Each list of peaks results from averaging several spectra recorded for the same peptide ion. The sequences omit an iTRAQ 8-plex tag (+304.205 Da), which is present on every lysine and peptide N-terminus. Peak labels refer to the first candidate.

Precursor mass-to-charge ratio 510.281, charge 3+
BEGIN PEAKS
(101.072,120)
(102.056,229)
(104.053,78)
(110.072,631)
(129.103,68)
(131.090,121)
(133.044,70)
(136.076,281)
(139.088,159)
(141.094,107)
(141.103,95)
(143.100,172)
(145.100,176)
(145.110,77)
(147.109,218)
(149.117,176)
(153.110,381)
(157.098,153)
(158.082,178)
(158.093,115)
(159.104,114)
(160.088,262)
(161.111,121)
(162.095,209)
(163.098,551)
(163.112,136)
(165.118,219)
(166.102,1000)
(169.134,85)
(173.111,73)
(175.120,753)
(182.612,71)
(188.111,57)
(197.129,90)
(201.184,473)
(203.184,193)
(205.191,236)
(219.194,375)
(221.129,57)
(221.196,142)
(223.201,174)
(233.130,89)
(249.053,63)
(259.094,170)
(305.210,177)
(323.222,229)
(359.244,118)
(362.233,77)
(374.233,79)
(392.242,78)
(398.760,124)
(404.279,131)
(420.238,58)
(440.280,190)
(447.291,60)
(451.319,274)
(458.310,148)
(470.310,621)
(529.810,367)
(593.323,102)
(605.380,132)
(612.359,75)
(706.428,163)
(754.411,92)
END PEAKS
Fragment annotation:
mz,ion
175.120,y1
359.244,y3
458.310,y4
605.380,y5
706.428,y6
593.323,b3
158.093,y1-NH3
102.056,immonium E
305.210,cleaved tag
Best match: SSNTETFVAIR
How sure: strong
Formula: C59[13C]7H109N18[15N]O22; Theoretical neutral mass: 1527.8200 Da; Intensity explained: 15%; Bonds covered: 6 of 10; Source protein: Glucose-6-phosphate 1-dehydrogenase (zwf, P0AC53); Species: Escherichia coli

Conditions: The sample material stems from Escherichia coli. Fragmentation | HCD.